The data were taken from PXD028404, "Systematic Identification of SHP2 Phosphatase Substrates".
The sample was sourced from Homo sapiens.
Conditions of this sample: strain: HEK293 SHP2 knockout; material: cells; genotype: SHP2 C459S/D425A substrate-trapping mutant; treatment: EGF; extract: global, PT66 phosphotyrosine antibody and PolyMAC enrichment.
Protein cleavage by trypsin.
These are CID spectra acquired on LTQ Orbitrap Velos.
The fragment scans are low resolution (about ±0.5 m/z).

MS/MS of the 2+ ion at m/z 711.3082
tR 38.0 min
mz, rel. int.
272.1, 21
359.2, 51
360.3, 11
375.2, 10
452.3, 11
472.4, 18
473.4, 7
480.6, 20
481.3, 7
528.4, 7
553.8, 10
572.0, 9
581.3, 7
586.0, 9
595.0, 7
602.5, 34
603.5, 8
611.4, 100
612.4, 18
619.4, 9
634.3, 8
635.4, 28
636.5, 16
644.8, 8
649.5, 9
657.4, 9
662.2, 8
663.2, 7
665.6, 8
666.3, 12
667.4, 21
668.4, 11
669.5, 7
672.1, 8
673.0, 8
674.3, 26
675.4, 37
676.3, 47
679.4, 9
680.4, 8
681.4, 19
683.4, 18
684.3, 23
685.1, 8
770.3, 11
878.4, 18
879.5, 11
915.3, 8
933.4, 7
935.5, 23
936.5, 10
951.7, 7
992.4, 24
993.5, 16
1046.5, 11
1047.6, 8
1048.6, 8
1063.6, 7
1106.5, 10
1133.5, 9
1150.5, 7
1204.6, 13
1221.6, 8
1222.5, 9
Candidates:
* SLDNGGY[Phospho]YISPR (0.99)
Monoisotopic mass: 1420.6024 Da | Error: -0.4 ppm | Protein: Tyrosine-protein kinase Lyn (LYN, P07948) | Protein positions: 187-198 | Measured neutral mass: 1420.602 Da
Peaks accounted for:
* 272.1 = y2+
* 359.2 = y3+
* 360.3 = y3+ M+1
* 472.4 = y4+
* 473.4 = y4+ M+1
* 553.8 = y9++
* 602.5 = y10-H2O++
* 611.4 = y10++
* 635.4 = y5+
* 770.3 = b7-NH3+
* 878.4 = y6+
* 879.5 = y6+ M+1
* 933.4 = b8-NH3+
* 935.5 = y7+
* 936.5 = y7+ M+1
* 992.4 = y8+
* 993.5 = y8+ M+1
* 1046.5 = b9-NH3+
* 1047.6 = b9-NH3+ M+1
* 1063.6 = b9+
* 1106.5 = y9+
* 1133.5 = b10-NH3+
* 1150.5 = b10+
* 1221.6 = y10+